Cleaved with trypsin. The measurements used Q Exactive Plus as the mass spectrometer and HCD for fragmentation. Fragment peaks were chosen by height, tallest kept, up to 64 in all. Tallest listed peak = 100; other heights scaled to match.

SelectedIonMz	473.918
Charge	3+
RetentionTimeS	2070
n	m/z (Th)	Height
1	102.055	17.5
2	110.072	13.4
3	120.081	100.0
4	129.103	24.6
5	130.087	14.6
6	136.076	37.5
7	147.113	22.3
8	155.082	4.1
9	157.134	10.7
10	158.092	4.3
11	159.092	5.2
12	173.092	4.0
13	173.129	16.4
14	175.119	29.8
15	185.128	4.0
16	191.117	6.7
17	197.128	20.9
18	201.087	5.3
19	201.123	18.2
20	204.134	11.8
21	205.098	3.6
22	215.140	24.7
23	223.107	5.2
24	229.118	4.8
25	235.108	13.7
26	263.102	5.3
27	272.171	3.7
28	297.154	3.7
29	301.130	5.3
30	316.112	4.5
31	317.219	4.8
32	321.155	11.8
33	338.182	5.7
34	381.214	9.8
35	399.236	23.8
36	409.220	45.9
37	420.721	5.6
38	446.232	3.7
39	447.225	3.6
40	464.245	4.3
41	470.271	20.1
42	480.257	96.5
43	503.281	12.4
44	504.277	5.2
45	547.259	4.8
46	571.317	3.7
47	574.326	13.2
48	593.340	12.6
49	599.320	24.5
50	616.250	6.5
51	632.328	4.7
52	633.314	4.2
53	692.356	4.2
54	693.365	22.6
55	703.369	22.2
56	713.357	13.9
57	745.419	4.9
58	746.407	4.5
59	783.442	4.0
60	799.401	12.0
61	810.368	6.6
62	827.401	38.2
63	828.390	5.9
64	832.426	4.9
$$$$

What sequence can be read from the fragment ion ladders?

Precursor m/z 473.918, charge 3+, neutral mass 1418.732 Da.

Take water plus a proton (19.018) as the start and read the y series from the C-terminus:
y1 175.119: +156.101 = R
y2 338.182: +163.063 = Y
y3 409.220: +71.038 = A
y4 480.257: +71.037 = A
y5 593.340: +113.083 = L/I
Taking the last y ion from MH+ leaves 826.40 = an unread stretch

The b series goes from the N-terminus, and its starting value is a proton (1.007):
b ion 399.236: +398.229 = an unread stretch
b ion 470.271: +71.035 = A
b ion 599.320: +129.049 = E
b ion 713.357: +114.037 = N
b ion 827.401: +114.044 = N

Partial sequence: [398.229 Da]AENNLAAYR. Leu and Ile weigh the same, so both are written L.

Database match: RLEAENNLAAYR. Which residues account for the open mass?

The gap of 398.229 is RLE, calculated 398.228.
The whole peptide comes to 1418.727 Da, against 1418.732 measured.

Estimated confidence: confident, 99%
Annotation:
- imm(E), 102.055
- imm(Y), 136.076
- int(LA-CO), 157.134
- y1-NH3, 158.092
- int(EA-CO), 173.092
- y1, 175.119
- int(LA), 185.128
- b3-H2O 2+, 191.117
- int(EA), 201.087
- int(AY), 235.108
- y2-NH3, 321.155
- y2, 338.182
- b3, 399.236
- y3, 409.220
- b4, 470.271
- y4, 480.257
- a5, 571.317
- y5, 593.340
- b5, 599.320
- b6, 713.357
- a7, 799.401
- b7-NH3, 810.368
- b7, 827.401